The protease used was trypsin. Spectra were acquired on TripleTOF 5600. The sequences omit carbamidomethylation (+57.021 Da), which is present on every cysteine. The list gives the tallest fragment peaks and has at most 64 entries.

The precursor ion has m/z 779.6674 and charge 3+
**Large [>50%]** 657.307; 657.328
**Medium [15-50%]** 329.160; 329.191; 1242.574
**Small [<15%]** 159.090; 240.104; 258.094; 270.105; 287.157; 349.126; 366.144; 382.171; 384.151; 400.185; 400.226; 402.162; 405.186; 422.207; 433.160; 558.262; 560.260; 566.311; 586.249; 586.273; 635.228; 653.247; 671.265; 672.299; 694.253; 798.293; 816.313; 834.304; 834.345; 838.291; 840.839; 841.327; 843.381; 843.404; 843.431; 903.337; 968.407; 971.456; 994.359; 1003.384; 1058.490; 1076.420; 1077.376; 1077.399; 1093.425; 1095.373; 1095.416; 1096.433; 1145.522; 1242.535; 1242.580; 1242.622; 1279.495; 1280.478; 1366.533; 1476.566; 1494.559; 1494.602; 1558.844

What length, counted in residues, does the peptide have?
21 residues long.

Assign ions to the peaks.
  159.09 W immonium
  329.16 y6^2+
  329.19 y3
  384.15 b4-18
  400.19 int PSSQ
  400.23 y4
  402.16 b4
  422.21 y7^2+
  560.26 y5
  653.25 b7-18
  657.31 y6
  671.27 b7
  672.30 y12^2+
  694.25 int PGDYCT
  816.31 b8-18
  843.40 y7
  968.41 y17^2+
  971.46 y8
  994.36 b9
  1058.49 y9
  1077.40 b10-18
  1095.42 b10
  1145.52 y10
  1242.57 y11
  1279.50 b12
  1366.53 b13
  1476.57 b14-18
  1494.56 b14

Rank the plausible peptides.
1. EQGSPGDYCTPSSQWPCAPGR (prob. 0.90)

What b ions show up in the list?
b4, b7, b9, b10, b12, b13 and b14.